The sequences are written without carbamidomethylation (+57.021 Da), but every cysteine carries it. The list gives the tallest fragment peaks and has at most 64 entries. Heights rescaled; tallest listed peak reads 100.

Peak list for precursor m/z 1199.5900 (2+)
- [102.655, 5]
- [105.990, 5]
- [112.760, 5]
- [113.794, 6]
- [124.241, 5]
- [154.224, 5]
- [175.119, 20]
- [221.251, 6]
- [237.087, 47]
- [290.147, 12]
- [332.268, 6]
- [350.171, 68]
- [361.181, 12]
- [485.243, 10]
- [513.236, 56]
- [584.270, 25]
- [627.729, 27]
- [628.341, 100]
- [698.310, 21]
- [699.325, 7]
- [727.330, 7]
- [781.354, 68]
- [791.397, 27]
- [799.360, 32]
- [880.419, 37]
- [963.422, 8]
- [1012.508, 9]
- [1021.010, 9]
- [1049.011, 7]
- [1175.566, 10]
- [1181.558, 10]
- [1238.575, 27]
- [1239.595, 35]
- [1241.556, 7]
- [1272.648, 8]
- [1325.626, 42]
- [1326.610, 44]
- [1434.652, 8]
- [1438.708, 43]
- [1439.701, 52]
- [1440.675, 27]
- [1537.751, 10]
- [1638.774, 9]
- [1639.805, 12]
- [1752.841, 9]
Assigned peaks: {"y1": 175.119, "y2": 290.147, "y3": 361.181, "y6": 628.341, "y7": 791.397, "y11": 1181.558, "y12": 1238.575, "y13": 1325.626, "y14": 1438.708, "y15": 1537.751, "b16-H2O": 1752.841, "y14 M+1": 1439.701}
Sequence: (ac)-KDLYANNVLSGGTTMYPGIADR (0.90)
PTMs: acetylation on the N-terminus
Matched intensity: 36%
Bond coverage: 10 of 21
Order taken from the database: K1-N7, G12-M15, P17-I19

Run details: Sample from Homo sapiens. Sample conditions: material: formalin-fixed paraffin-embedded tumor tissue; clinical group: diffuse large B-cell lymphoma; mixed: patient tumor and super-SILAC cell line standard; extract: tryptic peptides, strong anion exchange fractionation. Cleavage enzyme: trypsin. Which fragmentation method? HCD.